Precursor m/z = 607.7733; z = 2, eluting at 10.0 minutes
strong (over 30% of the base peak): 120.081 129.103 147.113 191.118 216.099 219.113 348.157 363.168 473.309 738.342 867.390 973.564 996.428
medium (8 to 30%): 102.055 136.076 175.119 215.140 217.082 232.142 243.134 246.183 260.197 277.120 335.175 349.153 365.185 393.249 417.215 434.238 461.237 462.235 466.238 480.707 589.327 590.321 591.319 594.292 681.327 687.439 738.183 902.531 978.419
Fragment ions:
y1+	147.113
y3+	365.185
y4+	466.238
y5+	594.292
y6+	681.327
y7+	738.342
y8+	867.390
y9+	996.428
b2+	219.113
b3+	348.157
y1-H2O+	129.103
y9-H2O+	978.419
a2+	191.118
internal SQ	216.099
internal FE	277.120
immonium E	102.055
immonium F	120.081
Candidates:
#1 AFEEGSQTMSK (prob. 99%)
Modified residues: none | Formula: C50H79N13O20S | Theoretical neutral mass: 1213.5285 Da | Mass error: +2.9 ppm | Share of listed intensity explained: 54% | Protein: Putative regulatory protein (Celly_1071, F0REU5) | Position in protein: 56-66 | Taxon: Cellulophaga lytica | Measured neutral mass: 1213.532 Da | Residues the ladder does not order: A1-F2, M9-S10

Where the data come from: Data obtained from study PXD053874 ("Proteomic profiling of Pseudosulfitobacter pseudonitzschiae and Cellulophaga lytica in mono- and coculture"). The study's record names Cellulophaga lytica and Pseudosulfitobacter pseudonitzschiae. Sample details: material: cells from agar colonies; medium: RMAR agar (1.2% agar). The protease here was trypsin. Recorded with HCD fragmentation (instrument: Orbitrap Exploris 480).